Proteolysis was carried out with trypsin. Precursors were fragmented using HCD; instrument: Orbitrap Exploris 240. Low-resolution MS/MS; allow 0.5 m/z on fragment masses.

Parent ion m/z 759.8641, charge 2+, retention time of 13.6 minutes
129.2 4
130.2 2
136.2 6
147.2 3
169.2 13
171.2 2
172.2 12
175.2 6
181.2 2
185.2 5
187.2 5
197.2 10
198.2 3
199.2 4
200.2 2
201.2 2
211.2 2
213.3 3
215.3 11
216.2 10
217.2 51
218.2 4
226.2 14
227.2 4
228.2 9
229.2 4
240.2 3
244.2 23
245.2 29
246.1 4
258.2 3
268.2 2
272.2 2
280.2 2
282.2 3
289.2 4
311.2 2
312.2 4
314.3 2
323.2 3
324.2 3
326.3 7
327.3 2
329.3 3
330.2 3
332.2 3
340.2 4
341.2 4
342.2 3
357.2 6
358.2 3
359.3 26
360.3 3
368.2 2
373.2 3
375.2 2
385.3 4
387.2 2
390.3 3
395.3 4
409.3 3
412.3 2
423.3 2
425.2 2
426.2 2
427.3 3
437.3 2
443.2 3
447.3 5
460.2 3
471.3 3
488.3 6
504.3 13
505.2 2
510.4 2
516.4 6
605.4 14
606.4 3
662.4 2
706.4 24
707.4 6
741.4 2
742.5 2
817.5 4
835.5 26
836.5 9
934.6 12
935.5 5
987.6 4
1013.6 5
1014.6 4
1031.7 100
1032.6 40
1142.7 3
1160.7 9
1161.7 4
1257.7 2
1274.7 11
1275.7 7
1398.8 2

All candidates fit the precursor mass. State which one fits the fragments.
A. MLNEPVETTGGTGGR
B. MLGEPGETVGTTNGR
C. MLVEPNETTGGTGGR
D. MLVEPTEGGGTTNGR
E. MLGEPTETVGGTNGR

It's A: MLNEPVETTGGTGGR. Totals of matched b and y ions: 16 for A, 6 for B, 10 for C, 8 for D and 6 for E.

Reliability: secure, 99%
Peak identities: [(1031.7, "y11"), (217.2, "a2"), (1032.6, "y11 isotope"), (245.2, "b2"), (835.5, "y9"), (359.3, "b3"), (706.4, "y8"), (605.4, "y7"), (504.3, "y6"), (934.6, "y10"), (1274.7, "y13"), (215.3, "y2-NH3"), (228.2, "b2-NH3"), (1160.7, "y12"), (836.5, "y9 isotope"), (1275.7, "y13 isotope"), (516.4, "y11++"), (488.3, "b4"), (707.4, "y8 isotope"), (175.2, "y1"), (1013.6, "y11-H2O"), (447.3, "y5"), (935.5, "y10 isotope"), (1161.7, "y12 isotope"), (987.6, "a9"), (341.2, "b3-H2O"), (289.2, "y3"), (817.5, "y9-H2O"), (360.3, "b3 isotope"), (471.3, "b4-NH3"), (606.4, "y7 isotope"), (390.3, "y4"), (373.2, "y4-NH3"), (1142.7, "y12-H2O"), (505.2, "y6 isotope"), (1257.7, "y13-NH3"), (272.2, "y3-NH3")]